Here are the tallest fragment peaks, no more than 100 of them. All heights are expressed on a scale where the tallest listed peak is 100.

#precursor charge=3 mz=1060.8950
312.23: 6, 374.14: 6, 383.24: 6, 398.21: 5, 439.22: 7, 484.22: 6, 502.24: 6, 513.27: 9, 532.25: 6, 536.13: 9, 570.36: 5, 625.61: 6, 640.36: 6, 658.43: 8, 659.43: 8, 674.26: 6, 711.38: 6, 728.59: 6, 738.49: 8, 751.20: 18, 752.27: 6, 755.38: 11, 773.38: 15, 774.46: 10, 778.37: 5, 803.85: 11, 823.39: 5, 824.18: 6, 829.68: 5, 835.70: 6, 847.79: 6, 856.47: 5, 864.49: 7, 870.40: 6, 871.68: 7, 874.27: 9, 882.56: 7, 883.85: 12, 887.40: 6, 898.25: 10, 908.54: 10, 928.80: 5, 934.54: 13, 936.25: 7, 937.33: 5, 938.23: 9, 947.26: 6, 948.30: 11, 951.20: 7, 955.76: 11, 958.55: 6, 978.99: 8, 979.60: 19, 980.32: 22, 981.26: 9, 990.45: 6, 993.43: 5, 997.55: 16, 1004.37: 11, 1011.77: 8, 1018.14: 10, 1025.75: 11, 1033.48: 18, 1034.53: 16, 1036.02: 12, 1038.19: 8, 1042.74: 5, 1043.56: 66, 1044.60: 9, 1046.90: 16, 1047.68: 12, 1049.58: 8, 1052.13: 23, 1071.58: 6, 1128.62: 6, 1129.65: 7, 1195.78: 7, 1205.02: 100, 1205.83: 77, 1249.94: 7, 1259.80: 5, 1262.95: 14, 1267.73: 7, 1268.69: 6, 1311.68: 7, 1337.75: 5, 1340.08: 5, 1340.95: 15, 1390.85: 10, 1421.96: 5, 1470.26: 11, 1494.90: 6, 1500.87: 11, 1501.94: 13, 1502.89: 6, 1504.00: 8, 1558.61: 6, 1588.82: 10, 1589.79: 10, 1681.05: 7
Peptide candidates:
#1 IESATGVDPQLRPSTKPQFGHFQSNVALR: 99%
Monoisotopic mass: 3179.6476 Da; Precursor error: +4.9 ppm; Intensity explained: 32%; Protein: Arginine--tRNA ligase (argS, A0A9X5LTM4); Protein positions: 40-68; Organism: Cutibacterium granulosum; Measured neutral mass: 3179.663 Da
Peak annotations: 1205.02 -> y21(2+); 980.32 -> y27(3+) or b10-H2O; 751.20 -> y13(2+); 773.38 -> b8; 934.54 -> y8; 1036.02 -> y18(2+); 755.38 -> b8-H2O; 803.85 -> y21(3+); 1500.87 -> y13; 1470.26 -> y27(2+); 1018.14 -> b19-H2O(2+); 1390.85 -> y25(2+); 774.46 -> b8 M+1; 659.43 -> y6; 658.43 -> b7; 1504.00 -> b28(2+); 1267.73 -> b12; 1311.68 -> y23(2+); 1681.05 -> b16; 312.23 -> b3-H2O; 1128.62 -> y10; 383.24 -> b4-H2O; 484.22 -> b5-H2O; 1071.58 -> y9; 870.40 -> b9; 1268.69 -> b12 M+1; 502.24 -> b5; 640.36 -> b7-H2O

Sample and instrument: In terms of species, the sample is from Cutibacterium granulosum DSM 20700. Protein digestion was performed with trypsin. Tandem mass spectra were obtained on Orbitrap Fusion Lumos by means of CID fragmentation. Fragment m/z values are accurate only to about 0.5.